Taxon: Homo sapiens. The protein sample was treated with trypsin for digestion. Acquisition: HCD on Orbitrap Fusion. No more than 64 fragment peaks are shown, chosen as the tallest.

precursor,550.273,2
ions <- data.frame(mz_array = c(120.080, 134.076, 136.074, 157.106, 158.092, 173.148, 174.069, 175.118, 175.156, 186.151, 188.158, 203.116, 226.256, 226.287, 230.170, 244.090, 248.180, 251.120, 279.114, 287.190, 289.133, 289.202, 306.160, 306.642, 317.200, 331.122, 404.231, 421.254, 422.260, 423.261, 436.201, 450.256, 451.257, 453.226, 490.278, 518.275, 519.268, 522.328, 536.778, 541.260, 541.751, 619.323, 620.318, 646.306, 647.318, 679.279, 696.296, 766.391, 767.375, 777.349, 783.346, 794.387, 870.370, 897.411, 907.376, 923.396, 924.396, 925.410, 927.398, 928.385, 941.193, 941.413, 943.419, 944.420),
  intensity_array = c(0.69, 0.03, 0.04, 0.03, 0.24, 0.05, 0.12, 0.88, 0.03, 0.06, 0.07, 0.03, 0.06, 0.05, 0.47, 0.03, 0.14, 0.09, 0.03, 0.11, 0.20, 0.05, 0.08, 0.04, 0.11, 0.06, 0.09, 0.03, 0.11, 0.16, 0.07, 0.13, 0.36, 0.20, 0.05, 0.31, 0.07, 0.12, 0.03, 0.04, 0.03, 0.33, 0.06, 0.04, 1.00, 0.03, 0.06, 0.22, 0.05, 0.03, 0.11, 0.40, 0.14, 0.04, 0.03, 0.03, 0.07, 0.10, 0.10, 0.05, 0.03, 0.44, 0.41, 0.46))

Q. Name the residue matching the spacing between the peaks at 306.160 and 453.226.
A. A residue mass of 147.068, that of phenylalanine (F), matches the observed gap of 147.066.

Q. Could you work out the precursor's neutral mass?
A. Mass (neutral) 1098.531 Da, computed as (m/z − 1.00728) × 2.

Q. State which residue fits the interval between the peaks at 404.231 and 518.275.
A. The separation is 114.044, consistent with asparagine (N) at residue mass 114.043.

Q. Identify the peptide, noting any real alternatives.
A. [TMT6plex]-SSNEFMR, probability 99%

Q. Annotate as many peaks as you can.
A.
m/z 175.118: y1
m/z 306.160: y2
m/z 453.226: y3
m/z 783.346: y6
m/z 317.200: b1
m/z 404.231: b2
m/z 518.275: b3
m/z 647.318: b4
m/z 794.387: b5
m/z 157.106: y1-H2O
m/z 158.092: y1-NH3
m/z 289.133: y2-NH3
m/z 436.201: y3-NH3
m/z 679.279: y5-NH3
m/z 490.278: a3
m/z 619.323: a4
m/z 766.391: a5
m/z 244.090: int. NE
m/z 251.120: int. FM-CO
m/z 279.114: int. FM
m/z 331.122: int. SNE
m/z 120.080: Imm-F
m/z 230.170: cleaved tag

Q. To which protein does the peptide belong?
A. Fanconi anemia group I protein (FANCI, Q9NVI1), residues 834 to 840.

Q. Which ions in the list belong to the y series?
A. y1, y2, y3 and y6.

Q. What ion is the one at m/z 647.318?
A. The m/z 647.318 peak is b4, meaning the first 4 residues (SSNE), charge 1+.